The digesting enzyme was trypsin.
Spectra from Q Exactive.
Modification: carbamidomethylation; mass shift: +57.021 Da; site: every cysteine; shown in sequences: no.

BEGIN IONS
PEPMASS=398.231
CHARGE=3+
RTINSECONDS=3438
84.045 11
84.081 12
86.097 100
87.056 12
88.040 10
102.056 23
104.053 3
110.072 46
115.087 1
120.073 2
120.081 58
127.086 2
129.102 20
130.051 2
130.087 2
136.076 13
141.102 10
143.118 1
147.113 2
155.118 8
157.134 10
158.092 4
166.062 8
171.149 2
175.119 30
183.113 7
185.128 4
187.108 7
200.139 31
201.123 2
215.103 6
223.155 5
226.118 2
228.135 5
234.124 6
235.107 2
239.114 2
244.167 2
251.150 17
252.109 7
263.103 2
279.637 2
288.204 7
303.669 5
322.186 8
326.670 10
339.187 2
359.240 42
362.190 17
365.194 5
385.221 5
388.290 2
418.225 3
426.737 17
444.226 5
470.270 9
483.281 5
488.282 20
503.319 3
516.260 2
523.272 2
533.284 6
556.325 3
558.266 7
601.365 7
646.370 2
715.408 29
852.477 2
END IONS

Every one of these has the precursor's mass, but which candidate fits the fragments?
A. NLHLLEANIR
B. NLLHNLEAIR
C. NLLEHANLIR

NLLHNLEAIR (B).

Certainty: very strong
Explained peaks:
Imm-E-H2O	84.045
Imm-L/I	86.097
a1	87.056
Imm-E	102.056
Imm-H	110.072
internal AI-CO	157.134
y1-NH3	158.092
y1	175.119
internal AI	185.128
a2	200.139
internal LH-CO	223.155
b2	228.135
internal LH	251.150
internal HN	252.109
y2	288.204
y3	359.240
internal LHN	365.194
y7-NH3(2+)	418.225
y7(2+)	426.737
y4-H2O	470.270
y8(2+)	483.281
y4	488.282
y5	601.365
y6	715.408
y7	852.477